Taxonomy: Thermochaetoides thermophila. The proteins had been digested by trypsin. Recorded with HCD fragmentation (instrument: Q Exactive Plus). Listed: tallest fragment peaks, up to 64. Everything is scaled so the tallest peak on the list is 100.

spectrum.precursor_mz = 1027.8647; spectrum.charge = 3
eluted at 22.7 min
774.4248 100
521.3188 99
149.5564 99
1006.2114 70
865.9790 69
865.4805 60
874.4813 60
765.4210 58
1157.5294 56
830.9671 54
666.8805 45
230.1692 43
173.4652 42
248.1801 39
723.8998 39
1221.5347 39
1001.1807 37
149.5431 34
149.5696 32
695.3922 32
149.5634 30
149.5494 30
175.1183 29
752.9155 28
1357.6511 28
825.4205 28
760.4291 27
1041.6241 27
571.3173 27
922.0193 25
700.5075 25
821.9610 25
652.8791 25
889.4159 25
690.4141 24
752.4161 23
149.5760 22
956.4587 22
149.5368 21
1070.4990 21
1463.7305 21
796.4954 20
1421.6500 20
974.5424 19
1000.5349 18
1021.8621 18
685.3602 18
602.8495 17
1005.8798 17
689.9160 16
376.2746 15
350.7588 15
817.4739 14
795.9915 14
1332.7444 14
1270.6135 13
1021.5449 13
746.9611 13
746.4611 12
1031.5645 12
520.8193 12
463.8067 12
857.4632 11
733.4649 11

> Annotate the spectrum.
175.12 -> y1, 571.32 -> y5, 685.36 -> y6, 889.42 -> y8, 1221.53 -> y11, 1421.65 -> y13, 700.51 -> b2, 350.76 -> b2^2+, 463.81 -> b4^2+, 1041.62 -> b5, 521.32 -> b5^2+, 602.85 -> b6^2+, 1332.74 -> b7, 666.88 -> b7^2+, 695.39 -> b8^2+, 723.90 -> b9^2+, 774.42 -> b10^2+, 830.97 -> b11^2+, 874.48 -> b12^2+, 974.54 -> b14^2+, 1031.56 -> b15^2+, 825.42 -> y8-CH4SO, 956.46 -> y9-CH4SO, 1070.50 -> y10-CH4SO, 1157.53 -> y11-CH4SO, 1270.61 -> y12-CH4SO, 1357.65 -> y13-CH4SO, 765.42 -> b10-H2O^2+, 821.96 -> b11-H2O^2+, 865.48 -> b12-H2O^2+, 922.02 -> b13-H2O^2+, 1021.86 -> p-H2O^3+, 230.17 -> cleaved tag, 865.98 -> b12-H2O^2+ iso1

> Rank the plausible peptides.
[TMT6plex]-LK[TMT6plex]PEDYQGGTISISNMGM[Oxidation]NPAVER (0.90); or [TMT6plex]-LK[TMT6plex]PEDYQGGTISISNM[Oxidation]GMNPAVER (0.10)

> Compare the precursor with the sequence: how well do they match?
Compared with the calculated m/z (1027.8632), the error amounts to +1.5 ppm.